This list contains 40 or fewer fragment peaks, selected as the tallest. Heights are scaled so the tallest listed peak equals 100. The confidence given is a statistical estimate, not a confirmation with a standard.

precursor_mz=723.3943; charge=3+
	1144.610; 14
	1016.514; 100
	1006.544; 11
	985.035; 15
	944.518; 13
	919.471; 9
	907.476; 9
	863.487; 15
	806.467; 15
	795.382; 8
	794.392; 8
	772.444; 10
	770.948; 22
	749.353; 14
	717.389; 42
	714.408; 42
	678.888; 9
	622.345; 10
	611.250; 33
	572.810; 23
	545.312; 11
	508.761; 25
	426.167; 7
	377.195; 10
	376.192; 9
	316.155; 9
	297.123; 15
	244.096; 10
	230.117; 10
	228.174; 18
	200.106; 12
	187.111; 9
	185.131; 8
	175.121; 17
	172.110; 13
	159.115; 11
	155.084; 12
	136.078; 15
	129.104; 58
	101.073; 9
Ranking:
* QANENAIAIVKPGISGSEVDR: firm, 99%
Elemental formula: C91H154N28O33 | Explained intensity: 77% | Cleavages seen: 11 of 20 | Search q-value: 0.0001 | Precursor neutral mass: 2167.161 Da
Peaks accounted for: 175.121 (y1), 749.353 (y7), 1016.514 (y10), 508.761 (y10 2+), 1144.610 (y11), 572.810 (y11 2+), 622.345 (y12 2+), 678.888 (y13 2+), 714.408 (y14 2+), 770.948 (y15 2+), 806.467 (y16 2+), 863.487 (y17 2+), 985.035 (y19 2+), 200.106 (b2), 297.123 (b3-NH3), 426.167 (b4-NH3), 611.250 (b6-NH3), 794.392 (b8-H2O), 795.382 (b8-NH3), 907.476 (b9-H2O), 1006.544 (b10-H2O), 101.073 (a1), 172.110 (a2), 717.389 (prec-H2O 3+), 155.084 (PG internal), 185.131 (AI internal), 228.174 (VK internal), 244.096 (NE internal), 316.155 (SEV internal)

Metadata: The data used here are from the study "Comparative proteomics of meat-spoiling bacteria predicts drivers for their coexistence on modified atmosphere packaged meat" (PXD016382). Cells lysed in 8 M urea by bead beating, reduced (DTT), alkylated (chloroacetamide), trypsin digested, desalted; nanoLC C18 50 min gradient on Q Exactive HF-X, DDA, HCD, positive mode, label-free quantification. Sample conditions: material: bacterial cells; medium: meat simulation medium; time: exponential growth phase. Enzymatic digestion was performed using trypsin. Fragmentation: HCD; instrument: Q Exactive HF-X.